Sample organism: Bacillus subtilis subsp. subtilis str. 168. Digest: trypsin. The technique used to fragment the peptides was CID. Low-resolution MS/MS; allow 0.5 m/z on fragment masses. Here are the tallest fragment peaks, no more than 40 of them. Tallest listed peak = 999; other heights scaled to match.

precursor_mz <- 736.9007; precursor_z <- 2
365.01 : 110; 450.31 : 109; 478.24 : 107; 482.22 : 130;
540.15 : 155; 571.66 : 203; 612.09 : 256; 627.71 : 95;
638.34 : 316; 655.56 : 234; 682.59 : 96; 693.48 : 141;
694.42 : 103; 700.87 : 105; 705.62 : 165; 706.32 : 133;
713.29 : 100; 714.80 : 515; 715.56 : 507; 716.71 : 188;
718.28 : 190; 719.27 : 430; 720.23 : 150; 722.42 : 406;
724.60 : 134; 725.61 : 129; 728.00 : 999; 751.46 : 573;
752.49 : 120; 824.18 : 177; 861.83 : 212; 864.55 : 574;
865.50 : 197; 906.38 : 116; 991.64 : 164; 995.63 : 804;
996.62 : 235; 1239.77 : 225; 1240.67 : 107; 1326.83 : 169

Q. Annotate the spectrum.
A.
ion	m/z
y4	482.22
y5	638.34
y6	751.46
y7	864.55
y8	995.63
y10(2+)	612.09
y11(2+)	655.56
b4	478.24
b6	722.42
b8	991.64
b10	1239.77
b11	1326.83
a4	450.31
parent-H2O(2+)	728.00
y6 13C	752.49
y7 13C	865.50
y8 13C	996.62
b10 13C	1240.67

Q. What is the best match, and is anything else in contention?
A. YSNLMILRTFSK, probability 0.99